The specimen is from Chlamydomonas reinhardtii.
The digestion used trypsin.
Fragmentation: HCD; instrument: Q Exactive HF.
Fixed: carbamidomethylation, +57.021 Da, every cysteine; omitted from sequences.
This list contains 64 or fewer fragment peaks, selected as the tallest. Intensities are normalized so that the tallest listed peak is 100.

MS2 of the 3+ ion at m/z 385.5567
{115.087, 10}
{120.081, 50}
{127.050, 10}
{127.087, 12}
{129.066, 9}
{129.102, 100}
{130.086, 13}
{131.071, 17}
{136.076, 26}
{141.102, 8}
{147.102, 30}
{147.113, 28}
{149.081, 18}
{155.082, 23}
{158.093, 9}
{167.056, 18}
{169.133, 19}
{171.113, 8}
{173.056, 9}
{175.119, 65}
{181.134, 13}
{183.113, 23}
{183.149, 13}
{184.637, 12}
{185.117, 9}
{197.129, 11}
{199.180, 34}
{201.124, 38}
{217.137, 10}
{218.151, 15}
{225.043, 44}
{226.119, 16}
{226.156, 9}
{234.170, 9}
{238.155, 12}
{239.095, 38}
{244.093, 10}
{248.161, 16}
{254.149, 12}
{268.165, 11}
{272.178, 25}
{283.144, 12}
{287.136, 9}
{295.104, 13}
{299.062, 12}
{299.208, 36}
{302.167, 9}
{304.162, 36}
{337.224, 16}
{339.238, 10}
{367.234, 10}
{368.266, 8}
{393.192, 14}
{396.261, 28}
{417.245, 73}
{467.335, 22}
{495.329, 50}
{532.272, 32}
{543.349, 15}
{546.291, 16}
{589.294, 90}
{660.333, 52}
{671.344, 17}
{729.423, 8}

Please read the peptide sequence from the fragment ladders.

Precursor m/z = 385.5567, charge = 3+, neutral mass = 1153.648 Da.

y series | from C-terminus | start H2O + H+ (19.018):
y1 175.119: +156.101 = R
y2 304.162: +129.043 = E
y3 417.245: +113.083 = L/I
y4 532.272: +115.027 = D
y5 589.294: +57.022 = G
y6 660.333: +71.039 = A
End of the y ladder to MH+: 494.32 = unidentified residues

The b ions, taken from the N-terminus, build up from a proton (1.007):
b? 299.208: +298.201 = unidentified residues
b? 396.261: +97.053 = P
b? 495.329: +99.068 = V

The steps fix {298.201}PVAGDLER, where a mass stands for residues that they leave open. Read L as L or I.

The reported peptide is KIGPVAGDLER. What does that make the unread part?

- KIG: calculated 298.200, observed 298.201
Its calculated mass is 1153.646 Da, and the precursor gives 1153.648.

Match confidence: firm, 99%
Ion assignments:
- b3-H2O(2+), 141.102
- y1-NH3, 158.093
- y1, 175.119
- internal-AGD, 244.093
- internal-GPV, 254.149
- internal-IGP, 268.165
- y2-NH3, 287.136
- b3, 299.208
- y2, 304.162
- internal-IGPV, 367.234
- a4, 368.266
- b4, 396.261
- y3, 417.245
- a5, 467.335
- b5, 495.329
- y4, 532.272
- y5, 589.294
- y6, 660.333